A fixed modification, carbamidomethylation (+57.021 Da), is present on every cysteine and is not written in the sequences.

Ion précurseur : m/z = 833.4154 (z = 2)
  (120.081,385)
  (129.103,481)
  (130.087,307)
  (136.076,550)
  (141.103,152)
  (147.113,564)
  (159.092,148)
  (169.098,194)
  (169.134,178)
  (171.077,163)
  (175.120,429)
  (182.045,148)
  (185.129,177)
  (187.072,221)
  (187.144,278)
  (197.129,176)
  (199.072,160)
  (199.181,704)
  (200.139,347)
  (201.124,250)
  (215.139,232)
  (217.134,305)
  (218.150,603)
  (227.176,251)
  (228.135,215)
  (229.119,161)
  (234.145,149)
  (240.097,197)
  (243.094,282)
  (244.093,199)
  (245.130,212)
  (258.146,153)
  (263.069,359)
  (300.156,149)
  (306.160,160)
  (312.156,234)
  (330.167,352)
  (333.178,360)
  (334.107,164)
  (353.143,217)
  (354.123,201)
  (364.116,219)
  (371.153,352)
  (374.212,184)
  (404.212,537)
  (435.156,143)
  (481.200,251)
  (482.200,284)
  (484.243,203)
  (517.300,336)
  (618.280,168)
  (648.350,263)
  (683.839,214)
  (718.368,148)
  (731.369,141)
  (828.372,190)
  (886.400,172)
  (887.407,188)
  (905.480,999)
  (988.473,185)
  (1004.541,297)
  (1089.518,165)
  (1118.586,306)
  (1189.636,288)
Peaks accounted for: 147.11 y1; 218.15 y2; 333.18 y3; 404.21 y4; 517.30 y5; 648.35 y6; 905.48 y9; 1004.54 y10; 1118.59 y11; 1189.64 y12; 215.14 b2; 330.17 b3; 129.10 y1-H2O; 130.09 y1-NH3; 200.14 y2-H2O; 201.12 y2-NH3; 197.13 b2-H2O; 312.16 b3-H2O; 484.24 b5-CH4SO; 887.41 b9-H2O; 187.14 a2; 258.15 internal GSL; 300.16 internal IAD; 334.11 internal DM(ox)A; 364.12 internal TDM(ox); 435.16 internal TDM(ox)A
Match: ITDM(ox)ANVGSLMIADAK
P(correct): 99%
Molecular formula: C69H120N18O25S2; Explained intensity: 48%; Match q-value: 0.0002; From protein: Late endosomal/lysosomal adaptor and MAPK and MTOR activator 5 (lmtr-5, O17268); Position in protein: 37-52; Precursor neutral mass: 1664.816 Da

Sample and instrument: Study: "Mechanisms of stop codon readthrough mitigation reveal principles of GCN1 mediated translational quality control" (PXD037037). Species listed for the study: Caenorhabditis elegans and Homo sapiens. Digestion: trypsin. Spectra were recorded on Q Exactive HF using HCD fragmentation.